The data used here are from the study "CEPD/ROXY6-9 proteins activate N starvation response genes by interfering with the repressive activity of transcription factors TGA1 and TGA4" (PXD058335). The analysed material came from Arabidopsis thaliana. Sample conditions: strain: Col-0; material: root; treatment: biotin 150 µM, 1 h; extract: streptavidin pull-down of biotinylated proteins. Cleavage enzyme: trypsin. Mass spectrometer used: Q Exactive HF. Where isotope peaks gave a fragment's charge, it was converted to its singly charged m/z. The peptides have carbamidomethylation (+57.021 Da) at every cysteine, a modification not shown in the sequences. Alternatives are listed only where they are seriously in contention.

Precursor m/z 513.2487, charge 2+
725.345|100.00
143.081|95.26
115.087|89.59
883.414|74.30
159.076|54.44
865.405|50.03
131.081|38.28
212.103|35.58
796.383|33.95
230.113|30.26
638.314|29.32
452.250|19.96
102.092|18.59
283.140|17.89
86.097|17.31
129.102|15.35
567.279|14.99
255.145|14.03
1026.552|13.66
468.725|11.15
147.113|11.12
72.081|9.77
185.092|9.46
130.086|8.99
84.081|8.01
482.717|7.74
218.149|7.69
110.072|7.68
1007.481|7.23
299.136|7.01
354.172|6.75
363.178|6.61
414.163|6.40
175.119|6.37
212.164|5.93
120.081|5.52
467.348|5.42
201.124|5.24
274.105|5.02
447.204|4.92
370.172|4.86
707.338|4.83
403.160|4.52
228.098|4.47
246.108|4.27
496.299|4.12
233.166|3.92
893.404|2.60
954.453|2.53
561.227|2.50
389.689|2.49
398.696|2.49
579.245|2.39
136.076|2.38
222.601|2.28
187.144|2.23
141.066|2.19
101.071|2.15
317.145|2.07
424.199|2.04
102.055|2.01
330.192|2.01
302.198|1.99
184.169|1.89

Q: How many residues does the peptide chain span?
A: It contains 11 residues.

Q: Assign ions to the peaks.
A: 84.08: imm. K-NH3, 115.09: a2+, 120.08: imm. F, 129.10: y1-H2O+, 130.09: y1-NH3+, 131.08: internal AS-CO, 141.07: internal AS-H2O, 143.08: b2+, 147.11: y1+, 159.08: internal AS, 201.12: y2-NH3+, 212.10: b3-H2O+, 218.15: y2+, 228.10: internal SAS-H2O, 230.11: b3+, 246.11: internal SAS, 274.11: internal SAD, 283.14: b4-H2O+, 317.15: internal ASAS, 354.17: y7-H2O++, 363.18: y7++, 370.17: b5-H2O+, 389.69: y8-H2O++, 398.70: y8++, 452.25: y4+, 468.73: y10-H2O++, 567.28: y5+, 638.31: y6+, 707.34: y7-H2O+, 725.35: y7+, 796.38: y8+, 865.41: y9-H2O+, 883.41: y9+, 954.45: y10+

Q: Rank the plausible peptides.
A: {"AASASADFSAK": "99%"}

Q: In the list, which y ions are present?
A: y1, y2, y4, y5, y6, y7, y8, y9 and y10.

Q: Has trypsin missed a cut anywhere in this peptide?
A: No.

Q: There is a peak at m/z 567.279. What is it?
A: The peak at m/z 567.279 is assigned to y5+, which represents the last 5 residues (DFSAK), charge 1+.